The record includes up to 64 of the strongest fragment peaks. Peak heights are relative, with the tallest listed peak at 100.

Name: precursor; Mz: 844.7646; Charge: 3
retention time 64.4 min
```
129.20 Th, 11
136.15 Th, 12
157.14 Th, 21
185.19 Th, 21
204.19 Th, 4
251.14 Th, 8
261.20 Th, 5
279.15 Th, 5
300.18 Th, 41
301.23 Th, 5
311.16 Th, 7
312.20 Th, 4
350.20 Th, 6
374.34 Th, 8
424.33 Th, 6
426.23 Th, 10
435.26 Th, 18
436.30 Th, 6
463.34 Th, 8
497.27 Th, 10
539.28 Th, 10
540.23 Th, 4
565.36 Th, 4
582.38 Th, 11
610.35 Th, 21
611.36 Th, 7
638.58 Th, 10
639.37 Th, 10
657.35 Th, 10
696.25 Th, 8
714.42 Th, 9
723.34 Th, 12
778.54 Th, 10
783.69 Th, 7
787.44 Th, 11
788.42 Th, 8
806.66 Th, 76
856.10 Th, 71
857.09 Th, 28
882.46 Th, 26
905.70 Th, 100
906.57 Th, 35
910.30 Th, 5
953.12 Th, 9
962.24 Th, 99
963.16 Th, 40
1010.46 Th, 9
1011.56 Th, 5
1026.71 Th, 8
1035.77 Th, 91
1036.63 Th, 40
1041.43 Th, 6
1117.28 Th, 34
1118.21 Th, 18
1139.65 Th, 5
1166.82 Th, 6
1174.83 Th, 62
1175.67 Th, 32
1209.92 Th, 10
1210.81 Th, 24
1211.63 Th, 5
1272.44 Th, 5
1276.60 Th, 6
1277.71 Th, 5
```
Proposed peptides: {"LADYFIVVGYDHEKPAGPGEGLGK": "almost certain, 99%"}
Modifications: none
Monoisotopic mass: 2531.2696 Da
Precursor mass error: +0.9 ppm
Explained intensity: 68%
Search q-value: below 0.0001
Taxon: Mus musculus
Measured neutral mass: 2531.272 Da
Peak annotations: 129.20 is y1-H2O | 136.15 is Y immonium | 157.14 is a2 | 185.19 is b2 | 204.19 is y2 | 300.18 is b3 | 374.34 is y4 | 426.23 is y13³⁺ | 435.26 is a4 | 463.34 is b4 | 582.38 is a5 | 610.35 is b5 | 611.36 is b5 iso1 | 657.35 is y7 | 714.42 is y8 | 723.34 is b6 | 806.66 is y16²⁺ | 856.10 is y17²⁺ | 882.46 is y10 | 905.70 is y18²⁺ | 953.12 is y19-H2O²⁺ | 962.24 is y19²⁺ | 1010.46 is y11 | 1011.56 is y11 iso1 | 1026.71 is y20-H2O²⁺ | 1035.77 is y20²⁺ | 1117.28 is y21²⁺ | 1139.65 is y12 | 1174.83 is y22²⁺ | 1209.92 is y23²⁺ | 1276.60 is y13 | 1277.71 is y13 iso1

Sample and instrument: The sample analysed here came from Mus musculus. Experimental condition: strain: Swiss; material: brain synaptic membrane fraction; time: postnatal day 15. The peptides come from proteins digested with trypsin. Instrument: Orbitrap Fusion, HCD. Fragments were measured at unit resolution, so match them within 0.5 m/z.